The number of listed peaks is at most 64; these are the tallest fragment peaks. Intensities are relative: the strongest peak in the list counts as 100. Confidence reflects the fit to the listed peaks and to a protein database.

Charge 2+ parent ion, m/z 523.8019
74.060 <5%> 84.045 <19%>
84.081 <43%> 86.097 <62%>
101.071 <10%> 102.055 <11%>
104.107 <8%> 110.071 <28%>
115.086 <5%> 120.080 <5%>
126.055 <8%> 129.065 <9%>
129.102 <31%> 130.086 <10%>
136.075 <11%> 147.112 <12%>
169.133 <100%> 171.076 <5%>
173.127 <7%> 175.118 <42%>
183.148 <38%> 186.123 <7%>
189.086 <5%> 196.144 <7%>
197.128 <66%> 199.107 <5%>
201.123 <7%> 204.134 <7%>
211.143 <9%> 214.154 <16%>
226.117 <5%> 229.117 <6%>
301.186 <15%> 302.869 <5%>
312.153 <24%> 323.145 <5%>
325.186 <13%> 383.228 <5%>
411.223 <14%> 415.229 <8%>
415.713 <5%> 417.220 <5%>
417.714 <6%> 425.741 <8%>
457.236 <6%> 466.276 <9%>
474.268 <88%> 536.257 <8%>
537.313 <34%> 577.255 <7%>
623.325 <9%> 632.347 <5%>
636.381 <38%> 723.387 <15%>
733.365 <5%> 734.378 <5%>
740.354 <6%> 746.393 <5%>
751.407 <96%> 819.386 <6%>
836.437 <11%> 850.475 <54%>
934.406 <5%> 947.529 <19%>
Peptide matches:
* VPVDVAYKR, 99%
Mass error: -2.7 ppm
Cleavages seen: 7 of 8
Species: Mus musculus
Observed mass: 1045.589 Da
Stretches of unproven order: Y7-K8
Peak identities: 84.081: imm. K-NH3; 136.075: imm. Y; 169.133: a2; 175.118: y1; 197.128: b2; 312.153: int(PVD); 383.228: a4; 411.223: b4; 425.741: y7++; 466.276: y3; 474.268: y8++; 537.313: y4; 636.381: y5; 734.378: y6-NH3; 751.407: y6; 850.475: y7; 947.529: y8

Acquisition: The specimen is from Mus musculus. Conditions of this sample: genotype: wild type; treatment: anti-MCCA antibody pull-down. The sample was digested using trypsin. Instrument and fragmentation method: Q Exactive, HCD.